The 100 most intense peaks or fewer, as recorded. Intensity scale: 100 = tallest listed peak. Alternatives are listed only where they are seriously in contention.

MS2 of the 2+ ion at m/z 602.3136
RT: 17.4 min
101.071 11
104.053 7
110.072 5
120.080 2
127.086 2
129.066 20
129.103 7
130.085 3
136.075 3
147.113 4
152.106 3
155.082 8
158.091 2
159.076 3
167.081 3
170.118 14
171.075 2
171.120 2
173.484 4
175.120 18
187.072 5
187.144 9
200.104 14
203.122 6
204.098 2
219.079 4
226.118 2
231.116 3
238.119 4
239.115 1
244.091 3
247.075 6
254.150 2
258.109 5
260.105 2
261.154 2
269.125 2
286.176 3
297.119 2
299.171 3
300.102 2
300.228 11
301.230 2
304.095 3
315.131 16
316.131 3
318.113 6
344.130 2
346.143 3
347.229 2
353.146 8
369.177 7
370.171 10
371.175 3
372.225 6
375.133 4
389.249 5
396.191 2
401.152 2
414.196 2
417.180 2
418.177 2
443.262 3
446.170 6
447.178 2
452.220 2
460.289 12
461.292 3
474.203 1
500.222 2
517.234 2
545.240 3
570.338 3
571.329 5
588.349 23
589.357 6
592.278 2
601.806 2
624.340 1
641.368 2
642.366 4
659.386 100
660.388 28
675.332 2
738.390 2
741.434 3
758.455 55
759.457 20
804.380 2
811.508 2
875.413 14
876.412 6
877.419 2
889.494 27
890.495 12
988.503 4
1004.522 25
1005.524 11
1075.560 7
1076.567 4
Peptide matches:
1. GAADMVAQAK(hib)R (confidence 0.90)
Modifications: hydroxyisobutyrylation on K10 | Formula: C49H86N16O17S | Calculated mass: 1202.6078 Da | Precursor error: +4.1 ppm | Share of listed intensity explained: 71% | Bonds covered: 9 of 10 | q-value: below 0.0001 | Taxon: Mus musculus | Neutral mass: 1202.613 Da
Peak labels: y5+ (659.386), y6+ (758.455), y5+ iso1 (660.388), y7+ (889.494), y8+ (1004.522), y4+ (588.349), b2+ (129.066), y6+ iso1 (759.457), y1+ (175.120), b4+ (315.131), b3+ (200.104), y7+ iso1 (890.495), y3+ (460.289), y8+ iso1 (1005.524), a2+ (101.071), M immonium (104.053), y9+ (1075.560), internal ADM (318.113), b5+ (446.170), y4+ iso1 (589.357), internal MV-CO (203.122), y2-NH3+ (372.225), internal DM (247.075), y2+ (389.249), internal AD (187.072), internal AAD (258.109), internal DM-CO (219.079), y9+ iso1 (1076.567), internal AD-CO (159.076), y3-NH3+ (443.262), internal AK(hib) (286.176), y3+ iso1 (461.292), y4-H2O+ (570.338), internal DMV (346.143), y6-NH3+ (741.434), internal MV (231.116), internal VAQ (299.171), b4+ iso1 (316.131), b6+ (545.240), internal ADMV (417.180), y1-NH3+ (158.091), a5+ (418.177), b4-H2O+ (297.119), b5+ iso1 (447.178)

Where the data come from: The sample originates from Mus musculus. Proteolytic enzyme: trypsin. Run on Q Exactive Plus, fragmented with HCD.